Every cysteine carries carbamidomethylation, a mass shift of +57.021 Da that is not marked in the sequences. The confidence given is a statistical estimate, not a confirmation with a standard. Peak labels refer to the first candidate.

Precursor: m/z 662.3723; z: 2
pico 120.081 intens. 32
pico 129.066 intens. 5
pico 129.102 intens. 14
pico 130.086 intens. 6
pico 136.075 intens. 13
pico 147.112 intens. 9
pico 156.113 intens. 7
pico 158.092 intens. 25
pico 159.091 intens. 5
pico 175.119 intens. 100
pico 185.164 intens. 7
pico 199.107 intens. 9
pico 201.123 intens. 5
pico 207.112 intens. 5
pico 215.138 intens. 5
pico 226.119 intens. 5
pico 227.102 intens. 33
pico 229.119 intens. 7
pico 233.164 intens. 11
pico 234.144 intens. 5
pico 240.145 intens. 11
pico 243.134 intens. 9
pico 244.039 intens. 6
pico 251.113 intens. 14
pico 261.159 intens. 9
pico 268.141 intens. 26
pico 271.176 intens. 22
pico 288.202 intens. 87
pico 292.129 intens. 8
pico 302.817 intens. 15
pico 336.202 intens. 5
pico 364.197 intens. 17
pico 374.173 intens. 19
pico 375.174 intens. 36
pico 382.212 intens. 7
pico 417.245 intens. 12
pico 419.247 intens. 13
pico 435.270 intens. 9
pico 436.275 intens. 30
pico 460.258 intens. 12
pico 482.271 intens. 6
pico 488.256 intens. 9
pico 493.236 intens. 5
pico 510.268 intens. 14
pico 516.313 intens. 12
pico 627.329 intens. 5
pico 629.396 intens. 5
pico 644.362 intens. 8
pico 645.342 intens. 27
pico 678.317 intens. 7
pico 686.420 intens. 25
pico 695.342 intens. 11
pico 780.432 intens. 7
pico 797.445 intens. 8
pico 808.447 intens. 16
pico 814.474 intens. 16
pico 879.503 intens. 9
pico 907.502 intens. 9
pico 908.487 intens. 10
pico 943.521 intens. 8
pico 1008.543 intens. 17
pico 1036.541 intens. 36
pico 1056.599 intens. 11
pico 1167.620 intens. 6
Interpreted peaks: y1 at 175.12, y2 at 288.20, b9 at 1036.54, b2 at 268.14, y1-17 at 158.09, y6 at 686.42, y2-17 at 271.18, a9 at 1008.54, b3-17 at 364.20, y7 at 814.47, b4 at 510.27, b2-17 at 251.11, y4 at 516.31, y3 at 417.25, a2 at 240.15, b6 at 695.34, y9 at 1056.60, internal LE at 243.13, b8 at 907.50, a8 at 879.50, y8 at 943.52, y7-17 at 797.45, b6-17 at 678.32, internal VE at 229.12, a4 at 482.27, internal LE-28 at 215.14, y5 at 629.40, internal VE-28 at 201.12, b4-17 at 493.24
Call: [Gln->pyro-Glu]-QRLEQGLVELR, confident, 99%
Modifications: cyclisation to pyroglutamate on the N-terminus
Chemical formula: C57H98N18O18
Intensity explained: 56%
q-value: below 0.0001
Organism: Proteus mirabilis
Observed mass: 1322.730 Da
Residues the ladder does not order: Q1-R2

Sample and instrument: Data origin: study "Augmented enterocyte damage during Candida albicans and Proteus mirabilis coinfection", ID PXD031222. The study's record names Candida albicans and Proteus mirabilis HI4320. Sample conditions: strain: HI4320; medium: KBM cell culture medium; treatment: none (unconditioned medium); time: 5 h. The digesting enzyme was trypsin. Acquisition instrument: Q Exactive HF.